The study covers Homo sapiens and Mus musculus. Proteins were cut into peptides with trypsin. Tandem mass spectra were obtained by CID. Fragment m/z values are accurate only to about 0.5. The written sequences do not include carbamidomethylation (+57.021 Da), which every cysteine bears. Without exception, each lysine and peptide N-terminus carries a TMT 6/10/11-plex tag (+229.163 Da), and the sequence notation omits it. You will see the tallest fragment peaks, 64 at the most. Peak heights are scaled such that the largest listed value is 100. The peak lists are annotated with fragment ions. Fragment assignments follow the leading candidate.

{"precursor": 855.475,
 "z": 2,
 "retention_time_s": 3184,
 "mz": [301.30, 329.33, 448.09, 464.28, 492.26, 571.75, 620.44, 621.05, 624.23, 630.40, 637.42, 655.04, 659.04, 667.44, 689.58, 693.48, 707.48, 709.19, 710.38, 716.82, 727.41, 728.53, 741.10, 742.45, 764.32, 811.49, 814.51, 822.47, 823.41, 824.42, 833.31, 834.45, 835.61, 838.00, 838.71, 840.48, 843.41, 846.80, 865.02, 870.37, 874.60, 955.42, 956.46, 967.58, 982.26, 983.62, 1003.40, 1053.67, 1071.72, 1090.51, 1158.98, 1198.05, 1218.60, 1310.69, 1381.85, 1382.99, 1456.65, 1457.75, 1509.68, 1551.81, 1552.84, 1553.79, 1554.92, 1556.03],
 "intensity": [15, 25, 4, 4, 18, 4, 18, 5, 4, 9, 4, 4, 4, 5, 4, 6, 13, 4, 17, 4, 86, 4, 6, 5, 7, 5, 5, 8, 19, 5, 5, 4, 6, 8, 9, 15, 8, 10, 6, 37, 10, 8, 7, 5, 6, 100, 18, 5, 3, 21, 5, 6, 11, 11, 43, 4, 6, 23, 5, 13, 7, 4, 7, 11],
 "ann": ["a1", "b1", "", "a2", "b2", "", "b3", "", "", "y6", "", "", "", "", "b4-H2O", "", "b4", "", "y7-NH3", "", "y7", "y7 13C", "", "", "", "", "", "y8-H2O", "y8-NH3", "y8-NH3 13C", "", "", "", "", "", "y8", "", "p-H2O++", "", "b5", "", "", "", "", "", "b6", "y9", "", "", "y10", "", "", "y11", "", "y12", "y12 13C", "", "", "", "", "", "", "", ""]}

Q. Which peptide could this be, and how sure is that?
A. VYQSYLPPGTSLR
Confidence in the match: very strong
Competing matches: none found

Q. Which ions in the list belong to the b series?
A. b1, b2, b3, b4, b5 and b6.

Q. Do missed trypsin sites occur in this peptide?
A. Count: 0.

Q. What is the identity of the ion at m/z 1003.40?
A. That's y9 at m/z 1003.40, in other words the last 9 residues (YLPPGTSLR), charge 1+.

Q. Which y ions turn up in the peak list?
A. y6, y7, y8, y9, y10, y11 and y12.